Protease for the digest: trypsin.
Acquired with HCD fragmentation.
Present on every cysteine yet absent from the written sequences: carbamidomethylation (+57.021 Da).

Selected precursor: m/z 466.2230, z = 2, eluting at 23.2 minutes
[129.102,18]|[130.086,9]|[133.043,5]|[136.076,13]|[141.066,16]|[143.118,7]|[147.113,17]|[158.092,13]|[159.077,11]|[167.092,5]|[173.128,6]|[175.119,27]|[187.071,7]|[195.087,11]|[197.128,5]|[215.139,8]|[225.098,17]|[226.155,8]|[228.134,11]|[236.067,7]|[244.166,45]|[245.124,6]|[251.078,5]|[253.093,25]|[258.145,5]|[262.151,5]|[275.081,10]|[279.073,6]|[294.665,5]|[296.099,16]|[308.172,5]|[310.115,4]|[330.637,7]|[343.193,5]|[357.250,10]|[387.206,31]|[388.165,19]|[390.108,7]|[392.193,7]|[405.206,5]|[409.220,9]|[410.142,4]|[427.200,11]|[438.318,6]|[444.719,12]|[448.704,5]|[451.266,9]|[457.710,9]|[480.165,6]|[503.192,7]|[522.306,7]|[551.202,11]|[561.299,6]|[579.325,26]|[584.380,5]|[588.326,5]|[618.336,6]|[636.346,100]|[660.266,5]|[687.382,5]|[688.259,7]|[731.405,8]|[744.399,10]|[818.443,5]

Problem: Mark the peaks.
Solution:
y1: 175.119
y2: 262.151
y3: 409.220
y4: 522.306
y5: 579.325
y6: 636.346
y7^2: 387.206
b2: 296.099
b4: 410.142
y1-NH3: 158.092
y2-NH3: 245.124
y3-NH3: 392.193
y6-H2O: 618.336
precursor-NH3^2: 457.710
int GGI: 228.134

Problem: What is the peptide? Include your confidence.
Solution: (carb)-DHGGIFSR, very high, 99%

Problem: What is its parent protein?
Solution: Regulation of nuclear pre-mRNA domain-containing protein 2 (RPRD2, Q5VT52), residues 1222 to 1229.